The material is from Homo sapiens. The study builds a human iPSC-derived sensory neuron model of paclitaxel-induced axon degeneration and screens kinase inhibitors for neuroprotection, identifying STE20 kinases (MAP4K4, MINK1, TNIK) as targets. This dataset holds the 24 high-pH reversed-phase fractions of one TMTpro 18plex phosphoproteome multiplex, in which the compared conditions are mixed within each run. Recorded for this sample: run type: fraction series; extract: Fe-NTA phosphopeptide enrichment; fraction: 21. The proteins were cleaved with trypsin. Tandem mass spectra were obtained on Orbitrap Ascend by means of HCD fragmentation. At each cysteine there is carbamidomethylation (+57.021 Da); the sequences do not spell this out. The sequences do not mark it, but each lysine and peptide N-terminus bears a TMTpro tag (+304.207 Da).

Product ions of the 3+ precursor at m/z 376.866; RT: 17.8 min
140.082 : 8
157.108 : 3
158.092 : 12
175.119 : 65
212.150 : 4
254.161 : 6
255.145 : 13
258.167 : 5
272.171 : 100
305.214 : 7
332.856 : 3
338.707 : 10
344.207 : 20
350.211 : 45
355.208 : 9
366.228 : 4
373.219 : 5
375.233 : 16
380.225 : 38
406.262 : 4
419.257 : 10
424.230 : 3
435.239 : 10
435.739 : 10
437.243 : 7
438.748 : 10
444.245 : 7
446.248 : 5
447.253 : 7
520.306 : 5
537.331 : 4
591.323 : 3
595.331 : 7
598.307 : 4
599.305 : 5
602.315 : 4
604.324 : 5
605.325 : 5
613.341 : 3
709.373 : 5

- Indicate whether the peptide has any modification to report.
  Yes. Reportable: phosphorylation on T5.

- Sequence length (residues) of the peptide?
  Length: 7 residues.

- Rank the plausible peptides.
  GSART[+79.9663]PR
How sure: 0.98

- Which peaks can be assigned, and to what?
  - 157.108: y1-H2O
- 158.092: y1-NH3
- 175.119: y1
- 254.161: y2-H2O
- 255.145: y2-NH3
- 272.171: y2
- 305.214: whole tag
- 338.707: b4++
- 344.207: parent-H3PO4+++
- 355.208: y3-H3PO4
- 380.225: b5-H3PO4++
- 520.306: b3